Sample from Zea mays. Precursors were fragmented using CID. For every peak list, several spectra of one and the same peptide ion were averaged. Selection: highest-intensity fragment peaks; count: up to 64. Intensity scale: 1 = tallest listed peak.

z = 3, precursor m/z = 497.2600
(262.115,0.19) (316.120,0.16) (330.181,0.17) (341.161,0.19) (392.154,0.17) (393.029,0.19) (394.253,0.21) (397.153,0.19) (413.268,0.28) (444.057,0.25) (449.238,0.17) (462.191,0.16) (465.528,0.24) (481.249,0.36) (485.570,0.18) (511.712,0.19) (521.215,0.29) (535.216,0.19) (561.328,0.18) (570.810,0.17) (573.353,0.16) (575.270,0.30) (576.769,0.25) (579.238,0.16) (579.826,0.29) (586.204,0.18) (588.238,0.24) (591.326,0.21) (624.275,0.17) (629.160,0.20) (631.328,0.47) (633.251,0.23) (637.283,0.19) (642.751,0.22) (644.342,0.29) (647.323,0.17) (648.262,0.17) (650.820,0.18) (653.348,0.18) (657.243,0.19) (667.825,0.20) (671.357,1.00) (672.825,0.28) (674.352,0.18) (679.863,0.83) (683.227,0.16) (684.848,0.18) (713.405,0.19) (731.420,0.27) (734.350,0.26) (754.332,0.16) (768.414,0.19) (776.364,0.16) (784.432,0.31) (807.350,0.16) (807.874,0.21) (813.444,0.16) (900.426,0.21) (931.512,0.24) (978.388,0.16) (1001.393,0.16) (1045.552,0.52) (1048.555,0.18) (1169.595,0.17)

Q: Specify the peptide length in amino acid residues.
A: Its length is 12 residues.

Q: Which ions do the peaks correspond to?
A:
671.357 y5
784.432 y6
931.512 y7
1045.552 y8
579.826 y9^2
644.342 y10^2
679.863 y11^2
394.253 y3-H2O

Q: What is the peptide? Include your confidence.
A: MAEINFLC[Carbamidomethyl]VHKK - 0.99

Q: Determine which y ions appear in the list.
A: y5, y6, y7, y8, y9, y10 and y11.

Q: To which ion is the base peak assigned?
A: Peak at m/z 671.357, assigned y5: the last 5 residues (CVHKK), charge 1+.

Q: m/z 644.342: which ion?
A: m/z 644.342 is identified as y10^2, representing the last 10 residues (EINFLCVHKK), charge 2+.